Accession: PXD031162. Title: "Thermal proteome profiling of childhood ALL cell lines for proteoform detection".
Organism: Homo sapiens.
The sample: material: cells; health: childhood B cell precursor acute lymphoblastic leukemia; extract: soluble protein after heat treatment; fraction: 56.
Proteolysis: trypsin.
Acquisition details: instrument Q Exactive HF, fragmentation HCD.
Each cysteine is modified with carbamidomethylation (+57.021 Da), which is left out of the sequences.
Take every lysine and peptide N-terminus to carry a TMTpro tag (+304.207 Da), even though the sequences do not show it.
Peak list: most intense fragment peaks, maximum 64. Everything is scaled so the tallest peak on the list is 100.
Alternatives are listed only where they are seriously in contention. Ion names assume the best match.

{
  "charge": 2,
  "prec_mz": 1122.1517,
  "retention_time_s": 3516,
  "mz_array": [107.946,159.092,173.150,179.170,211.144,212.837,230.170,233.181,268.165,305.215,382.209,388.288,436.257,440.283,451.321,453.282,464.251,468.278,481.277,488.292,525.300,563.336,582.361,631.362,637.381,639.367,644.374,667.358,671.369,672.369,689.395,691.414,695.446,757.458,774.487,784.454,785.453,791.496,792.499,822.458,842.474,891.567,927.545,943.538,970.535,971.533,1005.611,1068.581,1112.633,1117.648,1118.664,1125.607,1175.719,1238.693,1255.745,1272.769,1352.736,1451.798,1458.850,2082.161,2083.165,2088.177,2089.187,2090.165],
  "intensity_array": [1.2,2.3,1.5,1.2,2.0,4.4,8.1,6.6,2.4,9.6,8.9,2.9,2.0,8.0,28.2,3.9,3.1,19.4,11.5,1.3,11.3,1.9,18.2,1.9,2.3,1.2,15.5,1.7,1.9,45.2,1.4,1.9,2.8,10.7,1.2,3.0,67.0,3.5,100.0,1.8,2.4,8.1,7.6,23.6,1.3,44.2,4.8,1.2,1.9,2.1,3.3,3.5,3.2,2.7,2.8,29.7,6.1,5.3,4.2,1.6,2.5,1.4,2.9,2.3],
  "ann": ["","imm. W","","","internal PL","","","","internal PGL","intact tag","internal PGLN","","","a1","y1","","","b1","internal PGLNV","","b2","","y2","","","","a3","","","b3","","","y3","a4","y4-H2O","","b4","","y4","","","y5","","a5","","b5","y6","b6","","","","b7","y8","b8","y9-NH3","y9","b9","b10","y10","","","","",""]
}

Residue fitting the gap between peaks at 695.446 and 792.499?
Delta = 97.053; match: proline (P) (residue mass 97.053).

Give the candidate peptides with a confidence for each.
YGFLWPGLNVPLMK
ID confidence: near certain